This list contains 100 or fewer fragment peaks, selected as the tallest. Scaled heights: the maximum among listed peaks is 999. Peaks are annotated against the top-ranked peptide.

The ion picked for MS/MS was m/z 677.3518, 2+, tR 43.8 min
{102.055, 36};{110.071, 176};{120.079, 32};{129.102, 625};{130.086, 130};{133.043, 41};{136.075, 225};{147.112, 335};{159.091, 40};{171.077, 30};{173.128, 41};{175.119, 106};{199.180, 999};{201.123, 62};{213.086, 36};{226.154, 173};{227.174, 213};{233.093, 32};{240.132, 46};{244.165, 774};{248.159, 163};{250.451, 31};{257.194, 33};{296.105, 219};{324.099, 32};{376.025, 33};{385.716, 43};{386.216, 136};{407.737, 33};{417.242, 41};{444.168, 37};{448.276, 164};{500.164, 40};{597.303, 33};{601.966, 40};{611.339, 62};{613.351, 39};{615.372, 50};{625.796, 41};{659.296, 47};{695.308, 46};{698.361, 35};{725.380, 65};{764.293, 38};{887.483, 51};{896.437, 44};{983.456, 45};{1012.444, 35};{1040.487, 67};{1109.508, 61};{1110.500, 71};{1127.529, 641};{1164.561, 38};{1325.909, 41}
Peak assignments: y1 +K = 147.112; y2 +T = 248.159; y4 +TV = 448.276; y5 +Y = 611.339; y6 +N = 725.380; y8 +GN = 896.437; y10 +GS = 1040.487; y11 +S = 1127.529; b2 +LI = 227.174; y1-H2O = 129.102; y1-NH3 = 130.086; y11-H2O = 1109.508; y11-NH3 = 1110.500; a2 = 199.180; internal-IS-CO = 173.128; internal-IS = 201.123; Y immonium = 136.075
Potential peptides:
1. LISGSGNNYTVTK 0.99
Mods: none
Chemical formula: C58H96N16O21
Calculated mass: 1352.6936 Da
Matched intensity: 59%
Bonds covered: 8 of 12
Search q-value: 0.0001
Protein: BRCT domain-containing protein (MEDL_27723, A0A8S3S5Y1)
Species: Mytilus edulis
Measured neutral mass: 1352.689 Da

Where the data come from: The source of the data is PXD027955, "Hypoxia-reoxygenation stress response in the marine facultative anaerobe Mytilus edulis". Species of origin: Mytilus edulis. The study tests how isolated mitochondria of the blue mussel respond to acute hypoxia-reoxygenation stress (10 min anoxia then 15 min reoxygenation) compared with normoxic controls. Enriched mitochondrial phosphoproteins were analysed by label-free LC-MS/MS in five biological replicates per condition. Experimental condition: material: digestive gland mitochondria; extract: phosphoprotein enrichment; treatment: hypoxia-reoxygenation (10 min anoxia, 15 min reoxygenation). Proteins were proteolysed with trypsin. What were the spectra measured on? Q Exactive.